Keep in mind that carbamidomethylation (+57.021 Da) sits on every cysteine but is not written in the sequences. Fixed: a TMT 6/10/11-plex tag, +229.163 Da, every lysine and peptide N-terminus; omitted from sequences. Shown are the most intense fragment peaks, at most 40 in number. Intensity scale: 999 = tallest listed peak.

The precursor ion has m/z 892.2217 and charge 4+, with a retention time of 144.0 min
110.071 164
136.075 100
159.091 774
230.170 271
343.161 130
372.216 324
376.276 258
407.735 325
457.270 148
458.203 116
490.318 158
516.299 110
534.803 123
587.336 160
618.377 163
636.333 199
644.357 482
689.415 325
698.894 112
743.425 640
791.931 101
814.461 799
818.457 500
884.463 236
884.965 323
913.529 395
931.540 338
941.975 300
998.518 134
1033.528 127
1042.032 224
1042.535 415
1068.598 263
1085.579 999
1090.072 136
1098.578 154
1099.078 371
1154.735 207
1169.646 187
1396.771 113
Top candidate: ASQAGVAVGDWVLSIDGENAGGLTHIEAQNK (prob. 0.99)
Theoretical neutral mass: 3564.8578 Da
Mass error: -0.0 ppm
Matched intensity: 89%
Bond coverage: 21 of 30
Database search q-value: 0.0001
Precursor neutral mass: 3564.858 Da
Peaks accounted for: 376.276 is y1 +K, 490.318 is y2 +N, 618.377 is y3 +Q, 689.415 is y4 +A, 818.457 is y5 +E, 931.540 is y6 +I, 1068.598 is y7 +H, 534.803 is y7 2+, 1169.646 is y8 +T, 1396.771 is y11 +GGL, 698.894 is y11 2+, 884.463 is y15 2+, 941.975 is y16 2+ +D, 998.518 is y17 2+ +I, 1042.032 is y18 2+ +S, 1098.578 is y19 2+ +L, 516.299 is b3 +ASQ, 587.336 is b4 +A, 644.357 is b5 +G, 743.425 is b6 +V, 814.461 is b7 +A, 913.529 is b8 +V, 1085.579 is b10 +GD, 457.270 is y6-H2O 2+, 1033.528 is y18-NH3 2+, 1090.072 is y19-NH3 2+, 343.161 is internal AVGD, 458.203 is internal VGDW, 110.071 is H immonium, 159.091 is W immonium, 230.170 is cleaved tag, 884.965 is y15 2+ isotope, 1042.535 is y18 2+ isotope, 1099.078 is y19 2+ isotope

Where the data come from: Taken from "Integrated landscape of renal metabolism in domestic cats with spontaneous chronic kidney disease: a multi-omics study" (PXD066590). Sample origin: Felis catus. Conditions of this sample: material: kidney medulla. For digestion, trypsin was used. Note that the instrument was Orbitrap Fusion Lumos.